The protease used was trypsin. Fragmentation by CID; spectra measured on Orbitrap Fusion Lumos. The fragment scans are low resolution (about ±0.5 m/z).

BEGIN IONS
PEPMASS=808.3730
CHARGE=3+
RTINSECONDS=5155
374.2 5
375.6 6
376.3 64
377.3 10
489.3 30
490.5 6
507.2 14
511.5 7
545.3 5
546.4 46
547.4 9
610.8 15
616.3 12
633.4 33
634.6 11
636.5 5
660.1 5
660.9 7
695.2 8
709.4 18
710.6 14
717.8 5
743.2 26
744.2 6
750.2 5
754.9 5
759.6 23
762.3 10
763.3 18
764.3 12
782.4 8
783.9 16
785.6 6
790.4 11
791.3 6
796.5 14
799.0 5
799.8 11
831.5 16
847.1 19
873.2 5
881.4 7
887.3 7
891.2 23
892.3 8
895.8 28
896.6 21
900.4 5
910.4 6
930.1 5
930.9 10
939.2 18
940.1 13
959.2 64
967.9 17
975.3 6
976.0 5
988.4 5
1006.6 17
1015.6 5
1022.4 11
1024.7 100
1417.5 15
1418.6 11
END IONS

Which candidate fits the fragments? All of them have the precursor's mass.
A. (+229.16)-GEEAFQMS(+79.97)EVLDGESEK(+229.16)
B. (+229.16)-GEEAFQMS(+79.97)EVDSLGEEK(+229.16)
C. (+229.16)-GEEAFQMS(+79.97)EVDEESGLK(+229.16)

Result: C, (+229.16)-GEEAFQMS(+79.97)EVDEESGLK(+229.16). Tally of matched b and y ions: 9 for A, 10 for B and 13 for C.

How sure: 0.99
Explained peaks: 376.3 = y1; 377.3 = y1 M+1; 489.3 = y2; 490.5 = y2 M+1; 545.3 = b3; 546.4 = y3; 547.4 = y3 M+1; 610.8 = b9-H3PO4(2+); 616.3 = b4; 633.4 = y4; 634.6 = y4 M+1; 709.4 = b10(2+); 762.3 = y5; 763.3 = b5; 782.4 = b12-H3PO4(2+) or y12-H3PO4(2+); 831.5 = b12(2+); 847.1 = b13-H3PO4(2+); 891.2 = y14-H3PO4(2+); 895.8 = b13(2+); 959.2 = b15-H2O(2+); 967.9 = b15(2+); 1006.6 = y7; 1015.6 = b16-H2O(2+); 1022.4 = b7; 1024.7 = b16(2+); 1417.5 = b10; 1418.6 = b10 M+1